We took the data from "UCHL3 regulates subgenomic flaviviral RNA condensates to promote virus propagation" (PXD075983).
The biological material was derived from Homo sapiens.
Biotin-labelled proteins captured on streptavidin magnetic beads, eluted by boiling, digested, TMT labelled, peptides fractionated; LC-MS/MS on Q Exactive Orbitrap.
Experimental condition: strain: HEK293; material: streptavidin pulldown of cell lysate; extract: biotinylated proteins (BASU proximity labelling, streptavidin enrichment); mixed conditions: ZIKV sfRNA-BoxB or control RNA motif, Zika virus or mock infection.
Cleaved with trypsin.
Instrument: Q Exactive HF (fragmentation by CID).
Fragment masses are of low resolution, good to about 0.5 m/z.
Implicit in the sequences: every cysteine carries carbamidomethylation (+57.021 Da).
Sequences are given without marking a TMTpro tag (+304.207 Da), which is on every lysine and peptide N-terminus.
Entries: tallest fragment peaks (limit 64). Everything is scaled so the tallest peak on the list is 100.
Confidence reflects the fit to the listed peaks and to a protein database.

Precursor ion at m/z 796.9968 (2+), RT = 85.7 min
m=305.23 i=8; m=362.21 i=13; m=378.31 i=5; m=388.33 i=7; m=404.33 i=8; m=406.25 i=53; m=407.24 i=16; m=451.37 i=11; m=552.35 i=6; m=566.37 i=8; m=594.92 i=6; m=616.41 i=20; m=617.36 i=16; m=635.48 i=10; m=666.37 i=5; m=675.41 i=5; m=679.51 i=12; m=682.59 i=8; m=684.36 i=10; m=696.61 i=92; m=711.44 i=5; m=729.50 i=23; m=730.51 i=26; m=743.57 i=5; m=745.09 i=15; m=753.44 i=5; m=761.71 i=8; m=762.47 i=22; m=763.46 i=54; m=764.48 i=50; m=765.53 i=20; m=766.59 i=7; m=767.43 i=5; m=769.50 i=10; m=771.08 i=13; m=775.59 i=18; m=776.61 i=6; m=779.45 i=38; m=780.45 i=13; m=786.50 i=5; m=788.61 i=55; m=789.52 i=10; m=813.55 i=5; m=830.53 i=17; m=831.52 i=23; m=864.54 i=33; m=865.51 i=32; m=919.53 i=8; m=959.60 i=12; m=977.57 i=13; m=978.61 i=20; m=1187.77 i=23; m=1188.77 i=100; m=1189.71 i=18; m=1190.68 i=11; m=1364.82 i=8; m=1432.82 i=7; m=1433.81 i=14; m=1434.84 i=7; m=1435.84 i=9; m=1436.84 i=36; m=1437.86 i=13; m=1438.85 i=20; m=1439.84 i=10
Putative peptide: TPIITPNTK, almost certain
Precursor error: -0.2 ppm | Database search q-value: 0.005 | Protein match: Anillin (ANLN, Q9NQW6) | Residues: 397-405 | Protein's organism: Homo sapiens | Observed mass: 1591.979 Da
Explained peaks: 378.31 = a1; 406.25 = b1; 407.24 = b1 iso1; 451.37 = y1; 552.35 = y2; 616.41 = b3; 666.37 = y3; 711.44 = b4-H2O; 729.50 = b4; 763.46 = y4; 813.55 = b5-NH3; 830.53 = b5; 864.54 = y5; 959.60 = y6-H2O; 977.57 = y6; 1187.77 = y8